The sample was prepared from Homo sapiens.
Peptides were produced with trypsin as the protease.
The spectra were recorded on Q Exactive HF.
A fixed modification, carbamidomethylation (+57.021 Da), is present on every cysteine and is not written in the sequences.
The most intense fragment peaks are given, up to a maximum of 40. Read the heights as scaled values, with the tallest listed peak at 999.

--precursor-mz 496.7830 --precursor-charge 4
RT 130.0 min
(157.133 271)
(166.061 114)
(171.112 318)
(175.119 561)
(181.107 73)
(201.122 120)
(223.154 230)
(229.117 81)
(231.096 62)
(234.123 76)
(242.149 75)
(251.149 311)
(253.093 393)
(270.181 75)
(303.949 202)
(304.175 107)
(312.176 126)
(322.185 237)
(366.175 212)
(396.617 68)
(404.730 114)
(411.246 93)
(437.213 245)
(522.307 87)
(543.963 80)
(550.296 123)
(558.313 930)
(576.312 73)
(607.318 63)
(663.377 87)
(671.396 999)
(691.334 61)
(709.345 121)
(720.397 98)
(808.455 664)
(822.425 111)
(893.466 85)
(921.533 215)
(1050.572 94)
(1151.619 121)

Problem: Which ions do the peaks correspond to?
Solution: 171.112 = b2, 175.119 = y1, 201.122 = internal DI-CO, 223.154 = internal LH-CO, 229.117 = internal DI, 231.096 = internal TE, 242.149 = b3, 251.149 = internal LH, 253.093 = internal HD, 312.176 = y2, 322.185 = internal ALH, 366.175 = internal LHD, 404.730 = y6(2+), 411.246 = y3, 437.213 = internal ALHD, 543.963 = y13(3+), 558.313 = y4, 576.312 = y9(2+), 607.318 = b6, 671.396 = y5, 720.397 = b7, 808.455 = y6, 921.533 = y7, 1050.572 = y8, 1151.619 = y9

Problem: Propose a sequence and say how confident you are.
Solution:
#1 GLALHDILTEIHLFVHR | 99%

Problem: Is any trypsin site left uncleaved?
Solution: It has none.

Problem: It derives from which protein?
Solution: Replication factor C subunit 5 (RFC5, P40937), residues 274 to 290.